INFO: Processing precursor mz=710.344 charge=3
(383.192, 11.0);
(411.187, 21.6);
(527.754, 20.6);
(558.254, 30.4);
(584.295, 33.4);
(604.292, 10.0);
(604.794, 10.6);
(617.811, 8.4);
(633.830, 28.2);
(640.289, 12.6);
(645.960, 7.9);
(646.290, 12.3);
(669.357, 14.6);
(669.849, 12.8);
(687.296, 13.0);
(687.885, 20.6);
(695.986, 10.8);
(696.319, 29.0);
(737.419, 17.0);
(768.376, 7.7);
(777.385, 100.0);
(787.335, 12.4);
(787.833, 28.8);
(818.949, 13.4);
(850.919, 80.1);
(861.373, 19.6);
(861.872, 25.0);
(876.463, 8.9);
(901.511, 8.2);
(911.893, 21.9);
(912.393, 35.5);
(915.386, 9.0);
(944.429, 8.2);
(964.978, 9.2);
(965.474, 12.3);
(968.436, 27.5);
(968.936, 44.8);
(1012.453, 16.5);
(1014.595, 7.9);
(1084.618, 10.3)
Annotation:
  411.187 b4-H2O
  527.754 y11 2+
  558.254 b5-H2O
  584.295 y12 2+
  633.830 y13 2+
  687.296 b6-H2O
  768.376 y16-H2O 2+
  777.385 y16 2+
  850.919 y17 2+
  944.429 b9-H2O
  964.978 y19 2+
  965.474 y19 2+ 13C
Possible peptides:
- EADLFESAVIN[+0.9840]GNHASGLAGR, 0.60
- EADLFESAVINGN[+0.9840]HASGLAGR, 0.10
The fragments leave the site open.

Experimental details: The peptides result from digestion with trypsin. Mass spectrometer LTQ Orbitrap Velos, fragmentation CID.